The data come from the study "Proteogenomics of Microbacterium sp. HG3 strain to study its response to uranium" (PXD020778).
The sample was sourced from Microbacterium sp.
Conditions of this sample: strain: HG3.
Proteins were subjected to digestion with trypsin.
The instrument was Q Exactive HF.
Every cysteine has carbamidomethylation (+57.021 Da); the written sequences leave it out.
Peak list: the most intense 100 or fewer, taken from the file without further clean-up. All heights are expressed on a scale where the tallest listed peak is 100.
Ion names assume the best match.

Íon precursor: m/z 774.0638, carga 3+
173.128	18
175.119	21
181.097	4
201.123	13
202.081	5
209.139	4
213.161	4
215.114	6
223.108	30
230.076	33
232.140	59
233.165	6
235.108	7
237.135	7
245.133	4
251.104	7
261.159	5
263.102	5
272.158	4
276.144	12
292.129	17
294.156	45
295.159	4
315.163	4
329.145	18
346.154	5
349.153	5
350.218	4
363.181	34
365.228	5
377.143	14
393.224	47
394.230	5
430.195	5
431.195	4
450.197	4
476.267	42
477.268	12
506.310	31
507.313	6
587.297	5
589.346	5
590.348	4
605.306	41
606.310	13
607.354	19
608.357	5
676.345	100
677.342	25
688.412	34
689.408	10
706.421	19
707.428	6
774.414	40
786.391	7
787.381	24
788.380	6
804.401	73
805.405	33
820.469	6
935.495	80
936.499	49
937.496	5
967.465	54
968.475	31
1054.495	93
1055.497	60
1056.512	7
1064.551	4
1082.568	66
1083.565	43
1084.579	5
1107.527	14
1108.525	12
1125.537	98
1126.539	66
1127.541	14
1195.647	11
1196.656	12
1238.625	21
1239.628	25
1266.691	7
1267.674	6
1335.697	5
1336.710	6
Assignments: y1 = 175.119, y2 = 232.140, y3 = 363.181, y4 = 476.267, y5 = 605.306, y6 = 676.345, y7 = 804.401, y8 = 967.465, y9 = 1054.495, y10 = 1125.537, y11 = 1238.625, b3 = 294.156, b4 = 393.224, b5 = 506.310, b6 = 607.354, b7 = 706.421, b8 = 820.469, b9 = 935.495, b10 = 1082.568, b11 = 1195.647, b12 = 1266.691, y2-NH3 = 215.114, y3-NH3 = 346.154, y5-H2O = 587.297, y7-H2O = 786.391, y7-NH3 = 787.381, y10-H2O = 1107.527, b3-H2O = 276.144, b6-H2O = 589.346, b7-H2O = 688.412, b10-H2O = 1064.551, b13-H2O = 1335.697, a4 = 365.228, int(TV-CO) = 173.128, int(TV) = 201.123, int(ND-CO) = 202.081, int(VH-CO) = 209.139, int(VI) = 213.161, int(SY-CO) = 223.108, int(ND) = 230.076, int(FL-CO) = 233.165, int(DF-CO) = 235.108, int(VH) = 237.135, int(LM) = 245.133, int(SY) = 251.104, int(FL) = 261.159, int(DF) = 263.102, int(YQ) = 292.129, int(VND) = 329.145, int(HVI) = 350.218, int(NDF) = 377.143, int(TVND) = 430.195, int(ELMG) = 431.195, int(ASYQ) = 450.197, b3 isotope = 295.159, b4 isotope = 394.230, y4 isotope = 477.268, b5 isotope = 507.313, b6-H2O isotope = 590.348, y5 isotope = 606.310, b6 isotope = 608.357, y6 isotope = 677.342, b7 isotope = 707.428, y7-NH3 isotope = 788.380, y7 isotope = 805.405, b9 isotope = 936.499, b9 2nd isotope = 937.496, y8 isotope = 968.475, y9 isotope = 1055.497, b10 isotope = 1083.565, y10-H2O isotope = 1108.525, y10 isotope = 1126.539, y10 2nd isotope = 1127.541, b11 isotope = 1196.656, y11 isotope = 1239.628, b13-H2O isotope = 1336.710
Possible identities:
* GVHVITVNDFLASYQAELMGR: 99%
Modified residues: none
Formula: C103H162N28O31S
Calculated mass: 2319.1682 Da
Precursor mass error: +0.6 ppm
Intensity explained: 95%
Cleavages seen: 18 of 20
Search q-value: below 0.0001
From protein: Protein translocase subunit SecA (secA, A0AAJ5V9M0)